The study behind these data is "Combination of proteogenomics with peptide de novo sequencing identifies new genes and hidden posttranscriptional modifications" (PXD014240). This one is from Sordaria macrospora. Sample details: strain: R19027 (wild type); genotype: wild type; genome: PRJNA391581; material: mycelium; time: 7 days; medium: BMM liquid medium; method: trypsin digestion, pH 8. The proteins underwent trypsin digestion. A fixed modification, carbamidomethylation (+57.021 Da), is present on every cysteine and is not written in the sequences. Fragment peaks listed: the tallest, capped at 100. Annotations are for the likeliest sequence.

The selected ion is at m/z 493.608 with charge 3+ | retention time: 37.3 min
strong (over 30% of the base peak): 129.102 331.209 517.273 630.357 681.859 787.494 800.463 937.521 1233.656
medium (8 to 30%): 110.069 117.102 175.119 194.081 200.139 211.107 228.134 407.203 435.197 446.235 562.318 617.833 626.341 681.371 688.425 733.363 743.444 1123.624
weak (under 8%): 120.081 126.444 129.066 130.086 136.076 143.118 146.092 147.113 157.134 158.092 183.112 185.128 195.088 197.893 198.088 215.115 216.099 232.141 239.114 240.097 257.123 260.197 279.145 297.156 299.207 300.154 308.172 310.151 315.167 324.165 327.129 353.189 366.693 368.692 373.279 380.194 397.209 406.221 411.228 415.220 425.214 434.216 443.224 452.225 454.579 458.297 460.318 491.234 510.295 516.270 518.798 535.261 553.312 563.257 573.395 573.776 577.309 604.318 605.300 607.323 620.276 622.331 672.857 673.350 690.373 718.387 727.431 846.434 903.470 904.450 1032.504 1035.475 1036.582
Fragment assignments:
- 175.119: y(1)
- 232.141: y(2)
- 331.209: y(3)
- 446.235: y(4)
- 517.273: y(5)
- 630.357: y(6)
- 743.444: y(7)
- 800.463: y(8)
- 937.521: y(9)
- 1036.582: y(10)
- 518.798: y(10)^2
- 1123.624: y(11)
- 562.318: y(11)^2
- 626.341: y(12)^2
- 690.373: y(13)^2
- 228.134: b(2)
- 443.224: b(4)
- 368.692: b(7)^2
- 158.092: y(1)-NH3
- 215.115: y(2)-NH3
- 553.312: y(11)-H2O^2
- 1233.656: y(12)-H2O
- 617.833: y(12)-NH3^2
- 681.371: y(13)-H2O^2
- 681.859: y(13)-NH3^2
- 211.107: b(2)-NH3
- 425.214: b(4)-H2O
- 200.139: a(2)
- 157.134: internal-LA-CO
- 185.128: internal-LA
- 195.088: internal-HG
- 198.088: internal-QS-H2O
- 216.099: internal-QS
- 257.123: internal-QQ
- 297.156: internal-QSV-H2O
- 300.154: internal-LAD
- 308.172: internal-HGL
- 315.167: internal-QSV
- 324.165: internal-SVH
- 452.225: internal-QSVH
- 110.069: imm H
Rank 1: VQQSVHGLLADVGR (0.99)
Elemental formula: C63H107N21O20
Matched intensity: 68%
Bond coverage: 13 of 13
Neutral mass: 1477.802 Da
Order not shown by the fragments: none